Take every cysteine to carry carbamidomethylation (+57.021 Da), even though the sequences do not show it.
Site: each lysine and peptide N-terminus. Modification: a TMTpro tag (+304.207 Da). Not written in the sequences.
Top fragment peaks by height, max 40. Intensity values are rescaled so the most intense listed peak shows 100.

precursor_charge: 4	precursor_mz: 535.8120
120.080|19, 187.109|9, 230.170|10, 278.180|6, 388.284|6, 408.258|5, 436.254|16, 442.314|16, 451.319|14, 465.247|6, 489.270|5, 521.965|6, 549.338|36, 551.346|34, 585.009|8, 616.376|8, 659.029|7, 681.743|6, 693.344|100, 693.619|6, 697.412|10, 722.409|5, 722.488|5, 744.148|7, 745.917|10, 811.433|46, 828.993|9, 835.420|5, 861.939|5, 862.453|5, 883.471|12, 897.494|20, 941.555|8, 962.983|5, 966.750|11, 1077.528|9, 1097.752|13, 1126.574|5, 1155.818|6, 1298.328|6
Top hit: MIFDVESMKK
ID confidence: 0.99
Elemental formula: C78[13C]21H165N15[15N]6O25S2
Mass error: -3.0 ppm
Explained intensity: 36%
Backbone bonds with an ion: 7 of 9
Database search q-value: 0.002
Source protein: Poly [ADP-ribose] polymerase 1 (PARP1, P09874)
Species: Homo sapiens
Measured neutral mass: 2139.219 Da
Peak labels: 120.080 (imm F), 408.258 (a1), 436.254 (b1), 442.314 (y2^2+), 451.319 (y1), 549.338 (b2), 551.346 (y4^2+), 811.433 (b4), 1126.574 (b7)

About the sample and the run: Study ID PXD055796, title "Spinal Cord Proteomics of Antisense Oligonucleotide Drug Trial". The sample was sourced from Homo sapiens. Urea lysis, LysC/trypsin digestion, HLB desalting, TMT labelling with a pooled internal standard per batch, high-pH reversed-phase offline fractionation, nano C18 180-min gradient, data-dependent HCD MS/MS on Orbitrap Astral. Conditions of this sample: run type: fraction series; material: spinal cord tissue; extract: high-pH reversed-phase peptide fraction; fraction: 28. Peptides were produced with trypsin as the protease. Mass spectrometer Orbitrap Astral, fragmentation HCD.